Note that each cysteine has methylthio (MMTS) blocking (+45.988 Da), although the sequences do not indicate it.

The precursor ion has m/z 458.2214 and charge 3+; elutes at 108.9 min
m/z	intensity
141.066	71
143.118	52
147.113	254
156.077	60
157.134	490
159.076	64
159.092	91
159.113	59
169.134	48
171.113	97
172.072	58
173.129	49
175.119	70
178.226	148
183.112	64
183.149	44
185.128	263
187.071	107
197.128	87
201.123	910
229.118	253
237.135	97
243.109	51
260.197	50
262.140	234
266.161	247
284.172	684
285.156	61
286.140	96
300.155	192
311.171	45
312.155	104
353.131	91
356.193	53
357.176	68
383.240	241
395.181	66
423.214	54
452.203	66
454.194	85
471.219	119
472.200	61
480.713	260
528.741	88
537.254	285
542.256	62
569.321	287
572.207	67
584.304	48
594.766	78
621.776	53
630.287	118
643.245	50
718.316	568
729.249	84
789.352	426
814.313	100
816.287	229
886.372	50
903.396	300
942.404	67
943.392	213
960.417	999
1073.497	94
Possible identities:
  IADLGNACWVHK (confidence 99%)
PTMs: only the fixed ones | Elemental formula: C60H93N17O16S2 | Calculated mass: 1371.6428 Da | Precursor mass error: -0.3 ppm | Bond coverage: 11 of 11 | Measured neutral mass: 1371.642 Da | Residues the ladder does not order: none
Identified fragments: 143.118 = LG-CO internal; 147.113 = y1; 157.134 = a2; 159.076 = AD-CO internal; 159.092 = imm(W); 171.113 = LG internal; 172.072 = GN internal; 185.128 = b2; 187.071 = AD internal; 201.123 = DL-CO internal; 229.118 = DL internal; 237.135 = VH internal; 243.109 = GNA internal; 266.161 = y2-H2O; 284.172 = y2; 285.156 = LGN internal; 286.140 = DLG internal; 300.155 = b3; 356.193 = LGNA internal; 357.176 = ADLG internal; 383.240 = y3; 395.181 = y6^2; 423.214 = WVH internal; 452.203 = y7^2; 472.200 = y8-NH3^2; 480.713 = y8^2; 528.741 = y9-NH3^2; 537.254 = y9^2; 569.321 = y4; 572.207 = CWVH internal; 584.304 = b6; 594.766 = y10^2; 621.776 = y11-NH3^2; 630.287 = y11^2; 718.316 = y5; 789.352 = y6; 886.372 = y7-NH3; 903.396 = y7; 943.392 = y8-NH3; 960.417 = y8; 1073.497 = y9

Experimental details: The analysed material came from Mus musculus. Sample details: strain: TSGFP trophoblast stem cell line; material: trophoblast stem cells; genotype: Tbl1x-3xFlag overexpression; treatment: PD0325901; dose: 3 µM; extract: anti-FLAG co-immunoprecipitation of nuclear extract, on-bead digest; method: Orbitrap Fusion Lumos. Proteolysis was carried out with trypsin. Fragmentation: HCD.